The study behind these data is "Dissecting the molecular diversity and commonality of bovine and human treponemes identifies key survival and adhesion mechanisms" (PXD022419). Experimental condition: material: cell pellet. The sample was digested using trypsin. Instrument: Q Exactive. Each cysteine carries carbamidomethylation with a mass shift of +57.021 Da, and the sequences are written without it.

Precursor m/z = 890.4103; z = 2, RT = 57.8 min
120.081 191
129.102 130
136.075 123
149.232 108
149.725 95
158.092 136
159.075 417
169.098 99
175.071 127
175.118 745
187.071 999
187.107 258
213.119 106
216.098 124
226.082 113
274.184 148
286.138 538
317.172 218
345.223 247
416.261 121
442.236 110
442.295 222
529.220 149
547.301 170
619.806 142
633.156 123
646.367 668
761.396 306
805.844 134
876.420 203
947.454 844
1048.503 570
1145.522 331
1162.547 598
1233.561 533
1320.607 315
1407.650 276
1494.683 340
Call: DAVSSSANTADDVMAAVR - secure
Intensity explained: 79% | Cleavages seen: 15 of 17 | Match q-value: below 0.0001 | Residues the ladder does not order: D1-A2, S6-A7
What each peak is:
158.09: y1-NH3
159.08: a2
169.10: internal VS-H2O
175.07: internal SS
175.12: y1
187.07: b2
187.11: internal VS
216.10: internal NT
274.18: y2
286.14: b3
345.22: y3
416.26: y4
529.22: b6-H2O
547.30: y5
646.37: y6
761.40: y7
876.42: y8
947.45: y9
1048.50: y10
1145.52: y11-NH3
1162.55: y11
1320.61: y13
1407.65: y14
1494.68: y15